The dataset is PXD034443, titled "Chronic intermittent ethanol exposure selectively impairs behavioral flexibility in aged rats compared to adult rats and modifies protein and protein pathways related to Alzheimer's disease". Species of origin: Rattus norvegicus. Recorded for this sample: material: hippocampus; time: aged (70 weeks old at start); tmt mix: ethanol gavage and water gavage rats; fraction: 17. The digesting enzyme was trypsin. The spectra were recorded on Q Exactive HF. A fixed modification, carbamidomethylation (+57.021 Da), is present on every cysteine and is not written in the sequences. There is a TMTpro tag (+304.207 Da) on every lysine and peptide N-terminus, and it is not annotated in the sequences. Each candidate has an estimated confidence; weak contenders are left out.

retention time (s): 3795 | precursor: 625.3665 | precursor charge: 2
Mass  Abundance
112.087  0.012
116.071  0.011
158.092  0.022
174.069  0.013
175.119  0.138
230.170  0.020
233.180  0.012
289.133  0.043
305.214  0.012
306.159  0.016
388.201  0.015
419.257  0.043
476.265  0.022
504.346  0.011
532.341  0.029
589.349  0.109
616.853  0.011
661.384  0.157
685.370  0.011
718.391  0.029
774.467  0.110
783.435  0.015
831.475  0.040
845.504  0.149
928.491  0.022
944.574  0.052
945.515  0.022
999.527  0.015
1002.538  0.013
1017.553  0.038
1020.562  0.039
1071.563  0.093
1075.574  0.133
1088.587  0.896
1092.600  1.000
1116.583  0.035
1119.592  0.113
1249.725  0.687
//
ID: NIELAVMR
Estimated probability: 99%
Runners-up: n/a
Theoretical neutral mass: 1248.7185 Da | Precursor mass error: -0.0 ppm | Matched intensity: 41% | Observed mass: 1248.718 Da
Assignments:
1249.73,precursor
661.38,b3
845.50,b5
175.12,y1
774.47,b4
589.35,y5
944.57,b6
289.13,y2-NH3
419.26,b1
831.48,y7
532.34,b2
718.39,y6
158.09,y1-NH3
476.27,y4
306.16,y2
388.20,y3-NH3
305.21,whole tag
112.09,immonium R-NH3
616.85,precursor-NH3^2+
504.35,a2